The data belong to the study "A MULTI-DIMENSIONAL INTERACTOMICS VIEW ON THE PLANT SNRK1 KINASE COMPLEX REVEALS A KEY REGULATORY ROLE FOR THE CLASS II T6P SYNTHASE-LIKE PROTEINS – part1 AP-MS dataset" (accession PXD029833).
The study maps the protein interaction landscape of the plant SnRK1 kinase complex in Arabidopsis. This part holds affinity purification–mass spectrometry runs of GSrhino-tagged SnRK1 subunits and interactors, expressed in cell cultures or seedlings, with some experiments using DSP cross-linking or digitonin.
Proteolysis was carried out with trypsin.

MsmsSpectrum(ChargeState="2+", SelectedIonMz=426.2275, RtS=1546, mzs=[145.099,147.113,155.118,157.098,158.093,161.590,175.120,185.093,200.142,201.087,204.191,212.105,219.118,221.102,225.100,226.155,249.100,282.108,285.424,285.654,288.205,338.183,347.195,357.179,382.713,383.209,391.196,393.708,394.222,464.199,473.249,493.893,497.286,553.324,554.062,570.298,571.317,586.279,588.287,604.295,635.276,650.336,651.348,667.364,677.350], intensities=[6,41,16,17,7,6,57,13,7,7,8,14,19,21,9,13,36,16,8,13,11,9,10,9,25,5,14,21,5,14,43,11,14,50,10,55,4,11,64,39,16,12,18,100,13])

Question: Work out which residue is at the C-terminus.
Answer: It is arginine (R).

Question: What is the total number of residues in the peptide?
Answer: A total of 7 residues.

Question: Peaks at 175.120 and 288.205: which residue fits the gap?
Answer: Gap 113.085: leucine or isoleucine (L/I), residue mass 113.084.

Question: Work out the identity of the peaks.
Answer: 175.120 (y1 +R), 288.205 (y2 +I), 553.324 (y4 +QH), 667.364 (y5 +N), 382.713 (y6^2 +P), 185.093 (b2 +SP), 158.093 (y1-17), 650.336 (y5-17), 282.108 (b3-17), 157.098 (a2)

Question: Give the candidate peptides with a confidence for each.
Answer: SPNQHIR - good

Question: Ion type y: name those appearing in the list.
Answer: y1, y2, y4, y5 and y6.

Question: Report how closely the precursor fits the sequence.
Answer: Calc. m/z 426.2278, error -0.6 ppm.

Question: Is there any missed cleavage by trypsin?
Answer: It has none.

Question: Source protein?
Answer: F10B6.11 (Q9LQV9), residues 489 to 495 (shared; other genes: 1).